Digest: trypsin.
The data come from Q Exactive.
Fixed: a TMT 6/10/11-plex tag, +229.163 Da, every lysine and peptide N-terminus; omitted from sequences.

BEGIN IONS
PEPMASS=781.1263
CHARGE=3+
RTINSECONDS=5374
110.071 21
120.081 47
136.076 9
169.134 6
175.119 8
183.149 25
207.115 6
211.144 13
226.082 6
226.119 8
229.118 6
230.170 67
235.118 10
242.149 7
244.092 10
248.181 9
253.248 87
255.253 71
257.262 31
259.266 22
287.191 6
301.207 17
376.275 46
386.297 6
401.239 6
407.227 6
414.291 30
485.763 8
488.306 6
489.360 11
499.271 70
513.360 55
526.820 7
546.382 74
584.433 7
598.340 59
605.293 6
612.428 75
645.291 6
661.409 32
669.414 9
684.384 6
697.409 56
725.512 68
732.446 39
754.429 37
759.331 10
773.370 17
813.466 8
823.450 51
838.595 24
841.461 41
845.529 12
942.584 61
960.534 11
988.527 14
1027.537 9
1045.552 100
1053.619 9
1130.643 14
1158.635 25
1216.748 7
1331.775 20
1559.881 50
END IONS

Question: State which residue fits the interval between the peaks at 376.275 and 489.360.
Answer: The two peaks differ by 113.085; this matches leucine or isoleucine (L/I), residue mass 113.084.

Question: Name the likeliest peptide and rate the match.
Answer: GPDVVGSFGLLQPLADGLK, 99%

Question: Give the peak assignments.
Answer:
* 1045.552 = b9
* 546.382 = y3
* 499.271 = b3
* 230.170 = intact tag
* 942.584 = y7
* 598.340 = b4
* 697.409 = b5
* 823.450 = b7-H2O
* 120.081 = F immonium
* 376.275 = y1
* 841.461 = b7
* 732.446 = y5
* 754.429 = b6
* 661.409 = y4
* 1158.635 = b10
* 183.149 = int(PL-CO)
* 988.527 = b8
* 1130.643 = a10
* 211.144 = int(PL)
* 845.529 = y6
* 960.534 = a8
* 489.360 = y2
* 244.092 = int(ADG)
* 1027.537 = b9-H2O
* 669.414 = a5
* 1053.619 = y8-NH3
* 226.119 = int(QP)
* 813.466 = a7
* 242.149 = int(LQ)
* 526.820 = y8-H2O++
* 287.191 = b1

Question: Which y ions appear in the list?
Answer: y1, y2, y3, y4, y5, y6 and y7.